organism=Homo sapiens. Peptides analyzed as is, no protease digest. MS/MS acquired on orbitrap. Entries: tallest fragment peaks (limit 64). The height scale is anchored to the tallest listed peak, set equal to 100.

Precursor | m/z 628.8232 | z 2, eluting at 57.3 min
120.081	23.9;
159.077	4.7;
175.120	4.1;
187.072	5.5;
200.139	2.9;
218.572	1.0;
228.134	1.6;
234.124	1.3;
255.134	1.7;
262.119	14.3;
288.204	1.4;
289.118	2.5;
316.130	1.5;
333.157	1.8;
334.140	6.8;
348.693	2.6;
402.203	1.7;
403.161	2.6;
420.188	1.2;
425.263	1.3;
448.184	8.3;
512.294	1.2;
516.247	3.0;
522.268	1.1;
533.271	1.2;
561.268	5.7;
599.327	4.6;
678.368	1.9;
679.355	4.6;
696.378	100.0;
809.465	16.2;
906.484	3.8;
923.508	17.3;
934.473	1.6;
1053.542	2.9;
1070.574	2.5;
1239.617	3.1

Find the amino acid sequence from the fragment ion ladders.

The precursor sits at m/z 628.8232 with charge 2+, so the neutral mass is 1255.632 Da.

y ladder as read from the C-terminus, with water plus a proton (19.018) as the base:
y1 175.120: +156.102 = R
y2 288.204: +113.084 = L/I
y3 425.263: +137.059 = H
y4 512.294: +87.031 = S
y5 599.327: +87.033 = S
y6 696.378: +97.051 = P
y7 809.465: +113.087 = L/I
y8 923.508: +114.043 = N
y9 1070.574: +147.066 = F
Taking the last y ion from MH+ leaves 186.07 = a gap (could be W, or A + D, or E + G, in either order)

In the b series, reading runs from the N-terminus and begins at a proton (1.007):
b(n) 187.072: +186.065 = a gap (could be W, or A + D, or E + G, in either order)
b(n) 334.140: +147.068 = F
b(n) 448.184: +114.044 = N
b(n) 561.268: +113.084 = L/I

Reading, N- to C-terminus: {186.065}FNLPSSHLR (unresolved stretches are given as masses). Mass does not tell L from I, so L stands for either.

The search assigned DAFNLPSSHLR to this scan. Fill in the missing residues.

186.065 = DA (calculated 186.064)
Total: 1255.631 Da calculated, 1255.632 Da from the precursor.

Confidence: 99%
Identified fragments:
696.378,y6
120.081,immonium F
923.508,y8
809.465,y7
262.119,int. FN
448.184,b4
334.140,b3
561.268,b5
187.072,b2
159.077,a2
679.355,y6-NH3
599.327,y5
175.120,y1
906.484,y8-NH3
1053.542,y9-NH3
200.139,int. NL-CO
348.693,y6++
1070.574,y9
678.368,y6-H2O
333.157,int. AFN
228.134,int. NL
316.130,b3-H2O
288.204,y2
425.263,y3
234.124,int. FN-CO
420.188,a4
533.271,a5
512.294,y4
522.268,int. PSSHL